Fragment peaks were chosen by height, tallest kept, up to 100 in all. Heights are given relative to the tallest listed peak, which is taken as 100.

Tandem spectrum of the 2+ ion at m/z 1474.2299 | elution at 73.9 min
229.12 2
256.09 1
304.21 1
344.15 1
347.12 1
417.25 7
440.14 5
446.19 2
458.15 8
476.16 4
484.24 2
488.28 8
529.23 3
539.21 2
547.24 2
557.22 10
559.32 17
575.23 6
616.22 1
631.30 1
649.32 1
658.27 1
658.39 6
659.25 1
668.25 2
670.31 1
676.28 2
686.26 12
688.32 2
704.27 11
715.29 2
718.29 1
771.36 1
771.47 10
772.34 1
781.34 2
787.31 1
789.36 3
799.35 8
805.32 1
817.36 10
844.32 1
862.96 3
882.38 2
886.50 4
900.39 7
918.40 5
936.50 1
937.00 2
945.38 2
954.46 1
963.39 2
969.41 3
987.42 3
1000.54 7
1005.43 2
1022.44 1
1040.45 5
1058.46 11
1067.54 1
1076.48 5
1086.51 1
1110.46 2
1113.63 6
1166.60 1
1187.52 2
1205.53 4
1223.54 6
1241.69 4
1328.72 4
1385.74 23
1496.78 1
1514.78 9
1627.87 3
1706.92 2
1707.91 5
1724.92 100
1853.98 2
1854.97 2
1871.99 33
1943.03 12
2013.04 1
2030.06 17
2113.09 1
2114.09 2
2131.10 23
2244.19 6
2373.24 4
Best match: EGSSDVEITSAFPLEGSQLNDLVAALER
Confidence: 99%
Calculated mass: 2946.4458 Da
Mass error: -0.2 ppm
Explained intensity: 88%
Bonds covered: 21 of 27
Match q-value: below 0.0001
From protein: ATP synthase subunit delta (atpH, Q0K5M4)
Position in protein: 107-134
Order taken from the database: E1-D5, L26-R28
Matched peaks: y3 (417.25), y4 (488.28), y5 (559.32), y6 (658.39), y7 (771.47), y8 (886.50), y9 (1000.54), y10 (1113.63), y11 (1241.69), y12 (1328.72), y13 (1385.74), y14 (1514.78), y15 (1627.87), y16 (1724.92), y16²⁺ (862.96), y17 (1871.99), y17²⁺ (936.50), y18 (1943.03), y19 (2030.06), y20 (2131.10), y21 (2244.19), y22 (2373.24), b5 (476.16), b6 (575.23), b7 (704.27), b8 (817.36), b9 (918.40), b10 (1005.43), b11 (1076.48), b12 (1223.54), y14-H2O (1496.78), y16-H2O (1706.92), y16-NH3 (1707.91), y17-H2O (1853.98), y17-NH3 (1854.97), y19-NH3 (2013.04), y20-H2O (2113.09), y20-NH3 (2114.09), b3-H2O (256.09), b5-H2O (458.15), b6-H2O (557.22), b7-H2O (686.26), b8-H2O (799.35), b9-H2O (900.39), b10-H2O (987.42), b11-H2O (1058.46), b12-H2O (1205.53), a6 (547.24), a7 (676.28), a8 (789.36), internal-VE (229.12), internal-DVE (344.15), internal-GSSD (347.12), internal-PLEGS (484.24)

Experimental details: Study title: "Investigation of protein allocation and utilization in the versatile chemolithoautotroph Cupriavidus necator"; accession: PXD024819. The biological material was derived from Cupriavidus necator H16. Recorded for this sample: strain: H16 (DSM 428); genome: GCA_000009285.2; material: whole cells; setting: chemostat steady state; medium: minimal medium, ammonium limitation (fructose carbon source); dilution rate: 0.20 per hour. Proteins were subjected to digestion with trypsin. Instrument: Q Exactive HF (fragmentation by HCD).